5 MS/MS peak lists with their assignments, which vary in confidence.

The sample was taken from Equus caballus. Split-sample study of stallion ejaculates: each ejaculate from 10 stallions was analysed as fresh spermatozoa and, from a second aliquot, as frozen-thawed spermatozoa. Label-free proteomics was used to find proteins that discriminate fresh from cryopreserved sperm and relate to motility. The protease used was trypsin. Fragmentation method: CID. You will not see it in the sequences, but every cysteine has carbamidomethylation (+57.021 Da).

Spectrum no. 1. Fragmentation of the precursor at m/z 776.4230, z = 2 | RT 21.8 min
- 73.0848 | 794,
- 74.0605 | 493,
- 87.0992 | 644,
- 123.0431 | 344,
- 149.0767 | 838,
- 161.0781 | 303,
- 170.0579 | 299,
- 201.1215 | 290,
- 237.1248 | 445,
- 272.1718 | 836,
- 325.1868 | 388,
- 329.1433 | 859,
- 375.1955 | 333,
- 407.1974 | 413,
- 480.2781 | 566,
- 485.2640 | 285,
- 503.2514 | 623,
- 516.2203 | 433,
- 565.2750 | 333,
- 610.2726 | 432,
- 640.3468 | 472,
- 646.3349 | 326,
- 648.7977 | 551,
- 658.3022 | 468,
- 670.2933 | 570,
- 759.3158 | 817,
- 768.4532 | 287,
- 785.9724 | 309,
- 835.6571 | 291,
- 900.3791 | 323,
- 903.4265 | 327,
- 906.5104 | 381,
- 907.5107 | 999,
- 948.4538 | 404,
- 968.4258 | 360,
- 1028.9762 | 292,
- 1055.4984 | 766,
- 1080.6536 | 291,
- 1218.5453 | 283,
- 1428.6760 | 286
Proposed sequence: TWGTSLPLSSLHPR
Reliability: 60%
Runners-up: QAERERAPALGTPR (5%)
More than one peptide fits the precursor and some of the fragments.
Assigned peaks (best match):
a1+ 74.06
y2+ 272.17
y8+ 906.51

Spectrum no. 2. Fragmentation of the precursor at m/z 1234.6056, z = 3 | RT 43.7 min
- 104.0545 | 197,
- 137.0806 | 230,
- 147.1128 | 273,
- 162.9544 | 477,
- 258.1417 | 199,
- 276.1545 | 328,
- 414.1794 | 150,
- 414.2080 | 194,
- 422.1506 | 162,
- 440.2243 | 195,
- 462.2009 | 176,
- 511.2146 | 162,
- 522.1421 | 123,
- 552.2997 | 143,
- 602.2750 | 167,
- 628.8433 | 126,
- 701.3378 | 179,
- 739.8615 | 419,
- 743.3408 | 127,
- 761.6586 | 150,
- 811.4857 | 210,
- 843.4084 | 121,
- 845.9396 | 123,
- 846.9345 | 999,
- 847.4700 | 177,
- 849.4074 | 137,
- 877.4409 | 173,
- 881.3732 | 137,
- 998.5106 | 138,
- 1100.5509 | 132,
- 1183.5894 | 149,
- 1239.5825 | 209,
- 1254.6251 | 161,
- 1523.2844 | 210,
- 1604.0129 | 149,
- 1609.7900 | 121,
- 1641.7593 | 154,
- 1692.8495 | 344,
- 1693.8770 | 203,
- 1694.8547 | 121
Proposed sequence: AVDWWALGVLIYEMAAGYPPFFADQPIQIYEK
Reliability: 60%
Assigned peaks:
imm M 104.05
y1+ 147.11
a3+ 258.14
y2+ 276.15
y4+ 552.30
y14++ 846.93
b9+ 998.51
y21++ 1239.58
y14+ 1692.85

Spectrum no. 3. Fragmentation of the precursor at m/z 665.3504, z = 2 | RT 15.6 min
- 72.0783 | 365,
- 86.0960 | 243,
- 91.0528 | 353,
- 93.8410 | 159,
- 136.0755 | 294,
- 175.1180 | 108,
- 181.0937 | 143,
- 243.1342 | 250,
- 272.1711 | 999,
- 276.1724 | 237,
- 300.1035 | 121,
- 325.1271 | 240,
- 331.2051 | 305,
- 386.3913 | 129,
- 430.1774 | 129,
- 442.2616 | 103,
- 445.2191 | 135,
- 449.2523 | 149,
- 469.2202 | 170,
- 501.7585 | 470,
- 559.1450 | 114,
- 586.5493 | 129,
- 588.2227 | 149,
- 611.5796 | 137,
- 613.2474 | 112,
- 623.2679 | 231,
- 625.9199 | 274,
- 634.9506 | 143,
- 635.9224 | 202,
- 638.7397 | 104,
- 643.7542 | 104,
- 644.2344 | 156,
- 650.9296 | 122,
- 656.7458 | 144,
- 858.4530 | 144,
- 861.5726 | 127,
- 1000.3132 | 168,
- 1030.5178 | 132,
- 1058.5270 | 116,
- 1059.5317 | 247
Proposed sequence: not identified

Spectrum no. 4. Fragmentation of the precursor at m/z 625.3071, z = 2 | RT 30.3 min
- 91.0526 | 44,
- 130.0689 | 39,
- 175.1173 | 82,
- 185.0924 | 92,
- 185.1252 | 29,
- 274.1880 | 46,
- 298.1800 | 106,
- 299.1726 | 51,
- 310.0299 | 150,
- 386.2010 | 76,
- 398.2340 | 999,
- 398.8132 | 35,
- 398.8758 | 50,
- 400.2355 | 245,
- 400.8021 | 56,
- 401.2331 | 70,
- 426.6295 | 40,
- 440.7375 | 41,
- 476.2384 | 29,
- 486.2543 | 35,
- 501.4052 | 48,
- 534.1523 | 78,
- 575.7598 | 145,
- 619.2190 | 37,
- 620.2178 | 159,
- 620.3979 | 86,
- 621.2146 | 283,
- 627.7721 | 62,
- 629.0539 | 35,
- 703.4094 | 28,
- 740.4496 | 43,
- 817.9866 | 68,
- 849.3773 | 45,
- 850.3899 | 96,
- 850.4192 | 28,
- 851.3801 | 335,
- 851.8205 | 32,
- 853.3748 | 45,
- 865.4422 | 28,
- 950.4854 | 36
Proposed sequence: no peptide assigned

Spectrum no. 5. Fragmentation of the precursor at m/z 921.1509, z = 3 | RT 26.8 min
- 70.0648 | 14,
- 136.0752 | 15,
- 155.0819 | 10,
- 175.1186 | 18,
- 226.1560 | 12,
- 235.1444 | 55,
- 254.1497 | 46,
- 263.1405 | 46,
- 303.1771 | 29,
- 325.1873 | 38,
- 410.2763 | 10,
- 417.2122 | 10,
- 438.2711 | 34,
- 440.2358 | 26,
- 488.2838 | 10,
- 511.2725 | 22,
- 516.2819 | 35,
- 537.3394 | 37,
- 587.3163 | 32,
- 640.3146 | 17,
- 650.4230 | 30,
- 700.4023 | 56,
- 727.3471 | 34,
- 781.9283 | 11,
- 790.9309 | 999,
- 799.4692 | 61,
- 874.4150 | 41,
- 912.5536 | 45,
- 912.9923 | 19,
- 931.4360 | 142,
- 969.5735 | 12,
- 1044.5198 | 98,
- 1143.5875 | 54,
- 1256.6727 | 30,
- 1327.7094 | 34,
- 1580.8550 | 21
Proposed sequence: KQVTVCGAAIFCVAVFSLYLMLDR
Reliability: 60%
Runners-up: PGWVCSRPRRLQWTWLGHAELR (15%)
More than one peptide fits the precursor and some of the fragments.
Assigned peaks (best match):
imm Y 136.08
y1+ 175.12
y10+ 1256.67
y11+ 1327.71